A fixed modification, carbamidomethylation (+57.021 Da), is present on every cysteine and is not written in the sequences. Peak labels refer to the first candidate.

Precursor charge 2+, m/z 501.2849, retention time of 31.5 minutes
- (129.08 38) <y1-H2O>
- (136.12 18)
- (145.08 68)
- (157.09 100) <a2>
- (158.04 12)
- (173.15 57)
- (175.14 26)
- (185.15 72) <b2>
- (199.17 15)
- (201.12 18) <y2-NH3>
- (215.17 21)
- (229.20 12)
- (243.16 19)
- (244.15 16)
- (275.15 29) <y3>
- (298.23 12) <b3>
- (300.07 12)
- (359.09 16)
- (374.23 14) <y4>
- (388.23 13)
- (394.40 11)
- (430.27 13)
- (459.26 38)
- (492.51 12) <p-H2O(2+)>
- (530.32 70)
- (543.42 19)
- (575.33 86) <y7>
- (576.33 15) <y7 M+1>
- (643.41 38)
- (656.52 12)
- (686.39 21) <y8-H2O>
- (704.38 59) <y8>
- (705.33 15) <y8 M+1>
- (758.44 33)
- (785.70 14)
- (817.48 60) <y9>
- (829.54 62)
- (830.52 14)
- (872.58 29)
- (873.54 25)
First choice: ALLEGGSVGAK (prob. 0.99)
Calculated monoisotopic mass: 1000.5553 Da; Mass error: -0.1 ppm; Cleavages seen: 5 of 10; Protein match: Uncharacterized protein (MSMEG_4306, A0R095); Protein's organism: Mycolicibacterium smegmatis; Neutral mass: 1000.555 Da

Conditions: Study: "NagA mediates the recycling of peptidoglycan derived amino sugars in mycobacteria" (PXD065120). The material is from Mycolicibacterium smegmatis. Conditions of this sample: material: whole cells; medium: Middlebrook 7H9; time: mid-exponential phase (OD600 0.8); genotype: nagA deletion mutant. Enzyme used for proteolysis: trypsin. For these measurements the instrument was Orbitrap Fusion. Fragment tolerance: 0.5 m/z.